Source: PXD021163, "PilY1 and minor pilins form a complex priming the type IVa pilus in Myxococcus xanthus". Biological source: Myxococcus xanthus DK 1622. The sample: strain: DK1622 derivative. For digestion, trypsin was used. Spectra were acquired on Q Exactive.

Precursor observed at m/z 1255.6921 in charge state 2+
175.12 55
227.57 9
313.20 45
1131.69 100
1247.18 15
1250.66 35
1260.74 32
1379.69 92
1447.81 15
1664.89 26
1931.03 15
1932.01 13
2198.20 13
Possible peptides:
#1 GVRPAVPLLIDEGEAFPGSFVIAR: 90%
Modified residues: none
Molecular formula: C116H184N30O32
Theoretical neutral mass: 2509.3693 Da
Intensity explained: 92%
From protein: GST N-terminal domain-containing protein (MXAN_6790, Q1CXG6)
Protein positions: 60-83
Taxon: Myxococcus xanthus
Neutral mass: 2509.370 Da
Peak labels: b11 = 1131.69; y13 = 1379.69; y1 = 175.12; b3 = 313.20; y12 = 1250.66; b12 = 1260.74; b16 = 1664.89; y18 = 1931.03; precursor-NH3^2+ = 1247.18; y21 = 2198.20